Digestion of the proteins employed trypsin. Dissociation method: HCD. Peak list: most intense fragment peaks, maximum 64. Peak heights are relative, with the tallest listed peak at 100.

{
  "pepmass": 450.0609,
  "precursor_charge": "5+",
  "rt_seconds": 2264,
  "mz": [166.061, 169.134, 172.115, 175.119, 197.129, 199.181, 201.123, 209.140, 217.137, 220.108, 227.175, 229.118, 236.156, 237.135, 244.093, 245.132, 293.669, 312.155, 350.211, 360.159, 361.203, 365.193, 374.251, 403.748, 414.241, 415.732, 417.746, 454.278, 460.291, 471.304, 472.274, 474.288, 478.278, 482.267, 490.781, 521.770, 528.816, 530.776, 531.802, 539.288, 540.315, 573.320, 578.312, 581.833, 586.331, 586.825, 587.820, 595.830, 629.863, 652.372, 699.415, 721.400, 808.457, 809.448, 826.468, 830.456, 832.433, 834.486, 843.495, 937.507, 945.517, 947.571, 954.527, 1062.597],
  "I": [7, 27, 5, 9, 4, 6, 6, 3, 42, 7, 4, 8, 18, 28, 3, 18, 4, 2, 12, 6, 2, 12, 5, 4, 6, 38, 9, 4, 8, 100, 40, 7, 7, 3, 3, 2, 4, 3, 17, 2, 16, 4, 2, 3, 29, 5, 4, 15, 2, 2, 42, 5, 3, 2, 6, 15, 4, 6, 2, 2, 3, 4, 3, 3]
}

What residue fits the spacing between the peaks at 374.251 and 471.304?
With a residue mass of 97.053, proline (P) matches the gap of 97.053.

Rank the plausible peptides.
VHQLKDLLDQILMLDPAKR, confident, 99%

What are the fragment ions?
471.304: y4 | 217.137: internal LM-CO | 699.415: y6 | 472.274: y8(2+) | 415.732: y7(2+) | 586.331: y5 | 237.135: b2 | 245.132: internal LM | 236.156: y4(2+) | 531.802: b9(2+) | 830.456: y7 | 595.830: b10(2+) | 350.211: y6(2+) | 365.193: b3 | 175.119: y1 | 417.746: b7(2+) | 229.118: internal DL | 478.278: b4 | 474.288: b8(2+) | 360.159: internal MLD | 834.486: b7 | 201.123: internal DL-CO | 199.181: internal LL-CO | 374.251: y3 | 586.825: b10-H2O(2+) | 721.400: b6 | 528.816: y9(2+) | 227.175: internal LL | 293.669: y5(2+) | 947.571: b8 | 454.278: y4-NH3 | 209.140: a2 | 244.093: internal DQ | 1062.597: b9 | 652.372: b11(2+) | 361.203: b6(2+)

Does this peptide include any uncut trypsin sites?
2; cleavage was missed after K5 and K18.

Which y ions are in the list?
y1, y3, y4, y5, y6, y7, y8 and y9.

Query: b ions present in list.
b2, b3, b4, b6, b7, b8, b9, b10 and b11.

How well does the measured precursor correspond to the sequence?
By calculation the m/z is 450.0596, which means an error of +2.9 ppm.